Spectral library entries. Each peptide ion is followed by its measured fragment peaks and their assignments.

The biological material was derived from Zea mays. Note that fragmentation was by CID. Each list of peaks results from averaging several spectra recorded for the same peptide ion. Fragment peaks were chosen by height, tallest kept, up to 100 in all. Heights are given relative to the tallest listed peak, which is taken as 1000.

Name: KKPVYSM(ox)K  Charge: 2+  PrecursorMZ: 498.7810
ion at 870.43, 30
ion at 868.44, 174 [y7]
ion at 851.44, 25
ion at 850.43, 18 [b7]
ion at 804.44, 58 [y7-CH4SO]
ion at 787.43, 30
ion at 786.45, 33
ion at 784.36, 11
ion at 740.35, 1000 [y6]
ion at 722.34, 117 [y6-H2O]
ion at 676.35, 731 [y6-CH4SO]
ion at 658.34, 61
ion at 652.34, 13
ion at 649.33, 12
ion at 643.30, 138 [y5]
ion at 612.26, 21
ion at 594.25, 60 [internal-PVYSM(ox)]
ion at 579.31, 23 [y5-CH4SO]
ion at 566.25, 19
ion at 544.24, 272 [y4]
ion at 526.22, 33 [y4-H2O]
ion at 490.25, 37 [parent-NH3++]
ion at 489.77, 54 [parent-H2O++]
ion at 480.23, 81 [y4-CH4SO]
ion at 466.78, 97 [parent-CH4SO++]
ion at 462.23, 15
ion at 447.21, 68 [internal-PVYS]
ion at 429.20, 19
ion at 381.17, 93 [y3]
ion at 371.18, 50
ion at 370.68, 46 [y6++]
ion at 282.14, 22
ion at 257.19, 46 [b2]
ion at 240.17, 35 [b2-NH3]
ID confidence: very strong, 99%

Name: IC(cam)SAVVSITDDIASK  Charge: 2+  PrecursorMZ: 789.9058
ion at 1306.67, 226 [y13 13C]
ion at 1305.68, 190 [y13]
ion at 1295.63, 62
ion at 1218.64, 75 [y12]
ion at 1182.55, 291
ion at 1165.54, 189
ion at 1147.61, 271 [y11]
ion at 1048.54, 748 [y10]
ion at 1035.48, 755
ion at 949.47, 1000 [y9]
ion at 948.45, 372
ion at 894.43, 662
ion at 893.42, 656
ion at 862.44, 343 [y8]
ion at 861.42, 242
ion at 782.41, 101
ion at 781.89, 193
ion at 781.39, 137
ion at 749.36, 389 [y7]
ion at 734.35, 140
ion at 733.35, 129 [y14++]
ion at 717.35, 83 [b7]
ion at 708.38, 103
ion at 703.35, 170
ion at 685.38, 139
ion at 684.38, 126
ion at 683.31, 90
ion at 678.37, 76
ion at 657.87, 121
ion at 648.31, 150 [y6]
ion at 633.31, 108
ion at 630.32, 168 [b6]
ion at 600.27, 77
ion at 585.32, 162
ion at 546.28, 138
ion at 531.25, 405 [b5]
ion at 521.30, 88
ion at 517.24, 224
ion at 513.24, 138 [b5-H2O]
ion at 511.29, 75
ion at 503.25, 204 [a5]
ion at 501.27, 94
ion at 490.30, 118
ion at 447.21, 104
ion at 432.18, 208 [b4]
ion at 418.26, 87 [y4]
ion at 418.17, 137 [internal-C(cam)SAV]
ion at 399.22, 159
ion at 390.17, 92
ion at 328.18, 101
ion at 319.10, 91 [internal-C(cam)SA]
ion at 296.19, 84
ion at 286.13, 253
ID confidence: very strong, 99%

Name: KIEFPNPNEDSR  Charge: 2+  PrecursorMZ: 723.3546
ion at 1317.59, 77 [y11]
ion at 1204.51, 307 [y10]
ion at 1184.54, 141 [b10]
ion at 1075.47, 243 [y9]
ion at 959.45, 40
ion at 928.40, 1000 [y8]
ion at 905.43, 62
ion at 831.35, 124 [y7]
ion at 814.33, 52 [y7-NH3]
ion at 733.35, 59
ion at 729.38, 104 [b6]
ion at 717.31, 275 [y6]
ion at 714.83, 233 [parent-NH3++]
ion at 714.34, 70 [parent-H2O++]
ion at 700.28, 47 [y6-NH3]
ion at 667.26, 40 [internal-PNPNED]
ion at 615.34, 39 [b5]
ion at 538.24, 65 [y9++]
ion at 518.29, 317 [b4]
ion at 490.30, 178 [a4]
ion at 472.28, 40
ion at 464.70, 79 [y8++]
ion at 390.19, 37 [internal-IEF]
ion at 371.22, 142 [b3]
ion at 353.21, 49 [b3-H2O]
ion at 262.15, 145 [y2]
ID confidence: very strong, 99%